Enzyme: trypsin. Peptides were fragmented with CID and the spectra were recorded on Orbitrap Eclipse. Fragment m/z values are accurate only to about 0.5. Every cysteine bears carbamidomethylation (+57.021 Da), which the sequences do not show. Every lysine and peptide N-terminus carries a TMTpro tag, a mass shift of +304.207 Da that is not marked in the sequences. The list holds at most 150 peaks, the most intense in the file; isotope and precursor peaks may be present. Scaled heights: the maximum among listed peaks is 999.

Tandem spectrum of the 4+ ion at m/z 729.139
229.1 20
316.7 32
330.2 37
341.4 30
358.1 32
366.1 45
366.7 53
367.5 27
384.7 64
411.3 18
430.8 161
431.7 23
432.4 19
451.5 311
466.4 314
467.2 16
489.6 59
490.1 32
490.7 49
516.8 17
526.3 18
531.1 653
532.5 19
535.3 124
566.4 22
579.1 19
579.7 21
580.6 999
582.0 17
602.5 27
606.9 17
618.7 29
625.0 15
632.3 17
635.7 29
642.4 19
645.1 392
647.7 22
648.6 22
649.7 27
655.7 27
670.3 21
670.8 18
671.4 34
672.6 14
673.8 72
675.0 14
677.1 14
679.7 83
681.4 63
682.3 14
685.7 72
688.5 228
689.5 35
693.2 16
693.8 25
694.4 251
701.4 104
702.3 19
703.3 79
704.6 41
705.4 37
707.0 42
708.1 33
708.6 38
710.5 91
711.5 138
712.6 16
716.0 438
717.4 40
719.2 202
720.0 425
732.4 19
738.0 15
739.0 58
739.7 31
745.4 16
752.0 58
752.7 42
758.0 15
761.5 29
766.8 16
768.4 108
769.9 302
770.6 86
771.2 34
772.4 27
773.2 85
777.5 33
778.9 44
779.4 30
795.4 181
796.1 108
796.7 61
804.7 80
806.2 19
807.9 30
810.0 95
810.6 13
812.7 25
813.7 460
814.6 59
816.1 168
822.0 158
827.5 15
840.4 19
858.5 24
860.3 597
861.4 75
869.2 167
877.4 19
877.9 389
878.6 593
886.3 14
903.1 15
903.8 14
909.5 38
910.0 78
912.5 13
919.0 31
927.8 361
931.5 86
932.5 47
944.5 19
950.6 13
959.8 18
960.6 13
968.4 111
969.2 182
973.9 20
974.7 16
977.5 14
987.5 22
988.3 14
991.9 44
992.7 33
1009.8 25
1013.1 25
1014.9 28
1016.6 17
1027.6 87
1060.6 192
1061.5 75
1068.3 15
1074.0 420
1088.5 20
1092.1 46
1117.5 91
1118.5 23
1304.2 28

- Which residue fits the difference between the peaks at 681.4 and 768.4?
  The gap comes to 87.0. The residue that fits is serine (S), residue mass 87.0.

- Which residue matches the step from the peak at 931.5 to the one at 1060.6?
  The step is 129.1; glutamate (E) has residue mass 129.0 and matches it.

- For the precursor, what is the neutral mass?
  Taking the proton mass 1.00728 off the m/z and then multiplying by 4 gives 2912.527 Da.

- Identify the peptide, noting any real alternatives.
  - TEPVEAEVESTPHPQPLSTEK (near certain, 99%)

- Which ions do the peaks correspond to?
  451.5 y1, 580.6 y2, 681.4 y3, 768.4 y4, 719.2 y10^2, 769.9 y11^2, 813.7 y12^2, 877.9 y13^2, 927.8 y14^2, 1027.6 y16^2, 1092.1 y17^2, 535.3 b2, 430.8 b5^2, 931.5 b6, 466.4 b6^2, 1060.6 b7, 531.1 b7^2, 645.1 b9^2, 688.5 b10^2, 968.4 b15^2, 1074.0 b17^2, 1117.5 b18^2, 710.5 y10-H2O^2, 869.2 y13-H2O^2, 679.7 b10-H2O^2 or y16-H2O^3, 682.3 y3 iso1, 932.5 b6 iso1, 1061.5 b7 iso1